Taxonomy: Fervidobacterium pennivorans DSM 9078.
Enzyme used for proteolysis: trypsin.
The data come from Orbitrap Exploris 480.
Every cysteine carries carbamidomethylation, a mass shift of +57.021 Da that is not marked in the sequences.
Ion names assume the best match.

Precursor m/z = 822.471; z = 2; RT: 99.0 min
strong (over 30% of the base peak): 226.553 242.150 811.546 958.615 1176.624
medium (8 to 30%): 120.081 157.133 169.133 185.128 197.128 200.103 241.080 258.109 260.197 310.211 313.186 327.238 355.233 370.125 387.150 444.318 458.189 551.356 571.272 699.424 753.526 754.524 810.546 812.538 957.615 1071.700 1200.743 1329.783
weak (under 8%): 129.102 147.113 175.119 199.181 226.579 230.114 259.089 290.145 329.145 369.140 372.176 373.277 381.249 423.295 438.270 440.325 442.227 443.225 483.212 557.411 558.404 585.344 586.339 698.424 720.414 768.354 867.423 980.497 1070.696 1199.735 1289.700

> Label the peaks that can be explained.
y1 +R at 175.119, y2 +D at 290.145, y6 at 768.354, y7 +V at 867.423, y8 +I at 980.497, y10 +PV at 1176.624, y11 +I at 1289.700, b3 +AGL at 242.150, b4 +L at 355.233, a4 at 327.238, IPV internal at 310.211, LIPV internal at 423.295

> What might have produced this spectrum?
AGLLIPVIVTVYDDR - very strong, 99%
Further peaks fit a co-eluting peptide: IAQEEIFGPVLAIIK (2+), giving y1 at 147.113, b2 at 185.128, y2 at 260.197, b3 at 313.186, b4 at 442.227, y4 at 444.318, b5 at 571.272, y7 at 753.526, y8 at 810.546, y9 at 957.615, y10 at 1070.696, y11 at 1199.735